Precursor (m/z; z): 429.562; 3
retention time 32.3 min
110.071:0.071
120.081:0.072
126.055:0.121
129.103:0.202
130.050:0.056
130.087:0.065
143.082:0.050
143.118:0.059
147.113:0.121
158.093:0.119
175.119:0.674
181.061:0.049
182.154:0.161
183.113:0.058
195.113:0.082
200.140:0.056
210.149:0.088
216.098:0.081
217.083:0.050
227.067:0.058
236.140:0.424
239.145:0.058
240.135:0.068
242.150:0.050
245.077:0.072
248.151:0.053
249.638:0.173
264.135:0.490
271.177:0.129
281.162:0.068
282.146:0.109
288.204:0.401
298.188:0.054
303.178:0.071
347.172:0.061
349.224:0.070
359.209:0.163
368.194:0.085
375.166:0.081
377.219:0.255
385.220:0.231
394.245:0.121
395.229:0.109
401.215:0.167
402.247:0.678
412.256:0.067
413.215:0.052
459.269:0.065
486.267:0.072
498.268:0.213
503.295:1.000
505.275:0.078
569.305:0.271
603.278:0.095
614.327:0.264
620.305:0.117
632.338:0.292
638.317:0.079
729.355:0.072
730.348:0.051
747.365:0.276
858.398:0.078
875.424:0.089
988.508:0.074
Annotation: 143.082 a1, 158.093 y1-NH3, 175.119 y1, 216.098 internal TN, 217.083 internal DE-CO, 227.067 internal DE-H2O, 242.150 internal LQ, 245.077 internal DE, 271.177 a2, 281.162 b2-H2O, 282.146 b2-NH3, 288.204 y2, 385.220 y3-NH3, 394.245 b3-H2O, 395.229 b3-NH3, 402.247 y3, 412.256 b3, 486.267 y4-NH3, 503.295 y4, 614.327 y5-H2O, 632.338 y5, 638.317 b5-NH3, 729.355 y6-H2O, 747.365 y6, 858.398 y7-NH3, 875.424 y7, 988.508 y8
Call: [Acetyl]-QKLQDETNLR, 0.99
PTMs: acetylation on the N-terminus | Formula: C53H91N17O20 | Calculated monoisotopic mass: 1285.6626 Da | Matched intensity: 54% | Bonds covered: 8 of 9 | Taxon: Homo sapiens | Residues the ladder does not order: Q1-K2

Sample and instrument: Source species: Homo sapiens. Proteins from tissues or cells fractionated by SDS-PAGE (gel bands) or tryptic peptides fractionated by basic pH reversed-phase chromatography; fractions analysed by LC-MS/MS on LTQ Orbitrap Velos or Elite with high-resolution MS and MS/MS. Conditions of this sample: clinical group: histologically normal; time: adult; material: spinal cord; extract: SDS-PAGE gel protein fractionation; method: gel fractionation, LTQ Orbitrap Elite; fraction: 15. Protease for the digest: trypsin. Ions fragmented via HCD.